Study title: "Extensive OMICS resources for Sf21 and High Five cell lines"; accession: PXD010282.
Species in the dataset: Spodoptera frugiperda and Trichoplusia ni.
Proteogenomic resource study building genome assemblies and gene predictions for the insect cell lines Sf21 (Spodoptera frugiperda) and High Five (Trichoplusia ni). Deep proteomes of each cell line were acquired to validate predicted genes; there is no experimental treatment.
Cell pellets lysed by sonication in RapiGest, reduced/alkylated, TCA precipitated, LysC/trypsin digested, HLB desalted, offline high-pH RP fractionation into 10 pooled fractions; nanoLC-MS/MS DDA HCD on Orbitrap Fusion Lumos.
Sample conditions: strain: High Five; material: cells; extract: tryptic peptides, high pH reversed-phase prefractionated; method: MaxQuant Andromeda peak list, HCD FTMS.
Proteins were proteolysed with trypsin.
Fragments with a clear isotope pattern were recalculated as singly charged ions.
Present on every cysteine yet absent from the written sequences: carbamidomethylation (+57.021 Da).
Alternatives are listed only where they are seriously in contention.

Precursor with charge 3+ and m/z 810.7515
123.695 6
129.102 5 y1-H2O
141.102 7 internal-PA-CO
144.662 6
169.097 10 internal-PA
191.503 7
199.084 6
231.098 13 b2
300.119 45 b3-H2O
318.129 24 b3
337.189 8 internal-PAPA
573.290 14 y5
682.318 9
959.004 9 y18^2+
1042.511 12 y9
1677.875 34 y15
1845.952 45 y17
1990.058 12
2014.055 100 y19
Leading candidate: TESVPAPAPAPELKPDEKPEEAK - 90%
Modified residues: none
Formula: C107H172N26O38
Intensity explained: 88%
Cleavages seen: 8 of 22
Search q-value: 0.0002
Precursor neutral mass: 2429.233 Da